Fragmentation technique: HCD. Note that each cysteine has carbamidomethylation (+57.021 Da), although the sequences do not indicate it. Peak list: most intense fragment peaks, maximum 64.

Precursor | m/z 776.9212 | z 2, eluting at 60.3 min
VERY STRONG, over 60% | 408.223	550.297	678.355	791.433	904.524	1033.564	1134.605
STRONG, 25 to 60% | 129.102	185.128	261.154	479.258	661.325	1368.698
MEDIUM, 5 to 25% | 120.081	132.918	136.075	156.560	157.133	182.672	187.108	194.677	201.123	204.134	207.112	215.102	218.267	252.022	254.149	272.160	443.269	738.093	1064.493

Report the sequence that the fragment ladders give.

Converting the precursor at m/z 776.9212 (2+) to neutral mass gives 1551.828 Da.

y-ion ladder, read starting at the C-terminus, from H2O plus a proton (19.018):
y2 204.134: +185.116 = possibly G + K
y3 261.154: +57.020 = G
y4 408.223: +147.069 = F
y5 479.258: +71.035 = A
y6 550.297: +71.039 = A
y7 678.355: +128.058 = Q
y8 791.433: +113.078 = L/I
y9 904.524: +113.091 = L/I
y10 1033.564: +129.040 = E
y11 1134.605: +101.041 = T
y13 1368.698: +234.093 = possibly A + Y, or F + S, or H + P
Gap between the last y ion and the whole peptide (MH+): 184.14 = possibly A + L/I

The b ladder begins at 1.007 (a proton) and is read from the N-terminus:
b2 185.128: +184.121 = possibly A + L/I
b3 272.160: +87.032 = S

Joining the ladders at b 272.160 and y 1134.605: 147.08 = F

Result: [184.121 Da]SFTELLQAAFG[185.116 Da], incomplete where a mass is shown. Each L may be isoleucine.

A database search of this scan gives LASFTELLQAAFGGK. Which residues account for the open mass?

- LA: calculated 184.121, observed 184.121
- GK: calculated 185.116, observed 185.116
Peptide mass: 1551.830 Da (calculated).

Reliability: confident
Peak labels:
120.081,imm. F
129.102,y1-H2O
157.133,a2
185.128,b2
187.108,y2-NH3
204.134,y2
254.149,b3-H2O
261.154,y3
272.160,b3
408.223,y4
479.258,y5
550.297,y6
661.325,y7-NH3
678.355,y7
791.433,y8
904.524,y9
1033.564,y10
1134.605,y11
1368.698,y13